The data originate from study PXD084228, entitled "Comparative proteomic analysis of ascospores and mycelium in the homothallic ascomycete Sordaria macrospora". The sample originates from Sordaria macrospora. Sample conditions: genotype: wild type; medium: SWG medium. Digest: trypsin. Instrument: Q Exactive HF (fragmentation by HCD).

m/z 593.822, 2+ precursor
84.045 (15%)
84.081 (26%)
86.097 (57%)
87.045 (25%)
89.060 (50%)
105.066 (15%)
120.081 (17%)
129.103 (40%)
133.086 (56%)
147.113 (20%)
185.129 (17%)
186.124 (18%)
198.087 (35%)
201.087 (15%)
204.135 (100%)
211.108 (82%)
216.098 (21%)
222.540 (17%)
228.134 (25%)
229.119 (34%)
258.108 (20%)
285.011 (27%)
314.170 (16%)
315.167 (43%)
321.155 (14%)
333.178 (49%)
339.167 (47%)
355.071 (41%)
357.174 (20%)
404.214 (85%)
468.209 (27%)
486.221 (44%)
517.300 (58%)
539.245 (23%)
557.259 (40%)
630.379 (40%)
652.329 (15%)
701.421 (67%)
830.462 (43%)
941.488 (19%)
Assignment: [+27.9949]-ISQEALLAEGK [90%]
Formula: C51H87N13O19
Calculated mass: 1185.6241 Da
Explained intensity: 80%
Protein match: 5-methyltetrahydropteroyltriglutamate--homocysteine S-methyltransferase (SMACR_05345, A0A8S8ZWH3)
Protein's organism: Sordaria macrospora
Neutral mass: 1185.629 Da
Peak annotations: y2 = 204.135 | y4 = 404.214 | b2-18 = 211.108 | y7 = 701.421 | y5 = 517.300 | L/I immonium = 86.097 | y3 = 333.178 | b3-18 = 339.167 | b4 = 486.221 | y8 = 830.462 | y3-18 = 315.167 | b5 = 557.259 | y1-18 = 129.103 | y6 = 630.379 | internal SQ-18 = 198.087 | b2 = 229.119 | b4-18 = 468.209 | K-17 immonium = 84.081 | b5-18 = 539.245 | internal SQ = 216.098 | b3 = 357.174 | internal QE = 258.108 | y1 = 147.113 | y9-17 = 941.488 | y2-18 = 186.124 | internal AL = 185.129 | internal EAL = 314.170 | E-18 immonium = 84.045 | b6-18 = 652.329 | internal EA = 201.087